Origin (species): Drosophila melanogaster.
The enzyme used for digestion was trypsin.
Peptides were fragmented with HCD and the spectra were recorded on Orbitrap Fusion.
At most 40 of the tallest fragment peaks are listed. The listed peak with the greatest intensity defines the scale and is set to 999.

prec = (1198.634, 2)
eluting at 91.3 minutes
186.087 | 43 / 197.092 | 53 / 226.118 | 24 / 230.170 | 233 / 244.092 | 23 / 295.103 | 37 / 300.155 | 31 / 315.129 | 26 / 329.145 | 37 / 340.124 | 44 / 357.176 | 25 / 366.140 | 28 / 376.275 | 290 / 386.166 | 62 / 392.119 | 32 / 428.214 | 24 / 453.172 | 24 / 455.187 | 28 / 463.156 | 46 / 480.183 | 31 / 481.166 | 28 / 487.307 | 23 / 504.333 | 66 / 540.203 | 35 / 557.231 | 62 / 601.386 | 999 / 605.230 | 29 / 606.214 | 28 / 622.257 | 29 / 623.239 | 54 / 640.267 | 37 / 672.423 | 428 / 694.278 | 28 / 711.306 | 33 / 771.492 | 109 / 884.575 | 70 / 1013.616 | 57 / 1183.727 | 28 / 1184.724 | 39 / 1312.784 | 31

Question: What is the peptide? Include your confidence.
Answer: {"(ac)-TANGNGTAQDLGAGIEIVAPQK(tmt)": 0.99}

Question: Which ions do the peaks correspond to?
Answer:
- y1, 376.28
- y2, 504.33
- y3, 601.39
- y4, 672.42
- y5, 771.49
- y6, 884.58
- y7, 1013.62
- y9, 1183.73
- b3, 329.15
- b4, 386.17
- b6, 557.23
- y2-NH3, 487.31
- b2-H2O, 197.09
- b6-NH3, 540.20
- b7-H2O, 640.27
- b8-H2O, 711.31
- internal AN, 186.09
- internal PQ, 226.12
- internal QD, 244.09
- internal GIE, 300.16
- internal AQD, 315.13
- internal QDL, 357.18
- internal AQDL, 428.21
- cleaved tag, 230.17
- y9 13C, 1184.72

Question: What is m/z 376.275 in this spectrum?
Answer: m/z 376.275 is y1: the last residue (K), charge 1+.

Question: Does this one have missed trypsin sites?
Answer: No.

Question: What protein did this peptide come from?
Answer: GH11113p (Galk, Q95U34), residues 2 to 23.